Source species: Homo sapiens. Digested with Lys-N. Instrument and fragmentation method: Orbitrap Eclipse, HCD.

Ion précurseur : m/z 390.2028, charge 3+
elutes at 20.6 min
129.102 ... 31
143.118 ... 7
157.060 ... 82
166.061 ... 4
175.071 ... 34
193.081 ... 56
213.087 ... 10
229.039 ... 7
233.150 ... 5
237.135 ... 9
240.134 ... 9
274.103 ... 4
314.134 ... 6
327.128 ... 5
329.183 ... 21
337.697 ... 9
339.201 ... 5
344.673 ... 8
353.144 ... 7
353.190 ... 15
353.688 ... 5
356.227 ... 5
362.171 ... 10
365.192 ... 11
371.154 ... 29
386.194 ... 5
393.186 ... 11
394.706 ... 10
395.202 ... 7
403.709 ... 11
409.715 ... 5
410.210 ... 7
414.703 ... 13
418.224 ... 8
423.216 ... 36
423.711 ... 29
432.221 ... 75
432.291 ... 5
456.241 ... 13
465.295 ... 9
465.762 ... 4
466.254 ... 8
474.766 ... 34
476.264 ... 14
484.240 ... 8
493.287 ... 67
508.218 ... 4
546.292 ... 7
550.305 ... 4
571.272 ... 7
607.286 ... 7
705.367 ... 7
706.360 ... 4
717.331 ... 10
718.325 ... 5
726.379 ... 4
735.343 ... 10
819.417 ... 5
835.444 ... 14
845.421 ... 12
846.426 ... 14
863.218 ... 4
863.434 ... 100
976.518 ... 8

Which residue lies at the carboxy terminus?
Serine (S)

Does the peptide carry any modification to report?
No, none.

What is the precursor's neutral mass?
1167.587 Da, from (m/z − 1.00728) × 3.

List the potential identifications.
{"KQVHPDTGISS": "99%"}

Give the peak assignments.
193.081: y(2) +SS, 356.227: b(3) +KQV, 493.287: b(4) +H, 705.367: b(6) +PD, 353.190: b(6)^2, 403.709: b(7)^2 +T, 863.434: b(8) +G, 432.221: b(8)^2, 976.518: b(9) +I, 175.071: y(2)-18, 240.134: b(2)-17, 339.201: b(3)-17, 476.264: b(4)-17, 344.673: b(6)-17^2, 394.706: b(7)-18^2, 845.421: b(8)-18, 423.216: b(8)-18^2, 423.711: b(8)-17^2, 465.295: a(4), 835.444: a(8), 213.087: int PD, 237.135: int VH, 274.103: int DTG, 314.134: int PDT, 365.192: int QVH, 371.154: int PDTG, 484.240: int PDTGI, 571.272: int PDTGIS

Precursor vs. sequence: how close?
The calculated m/z comes out at 390.2034, for an error of -1.6 ppm.

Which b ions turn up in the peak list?
b3, b4, b6, b7, b8 and b9.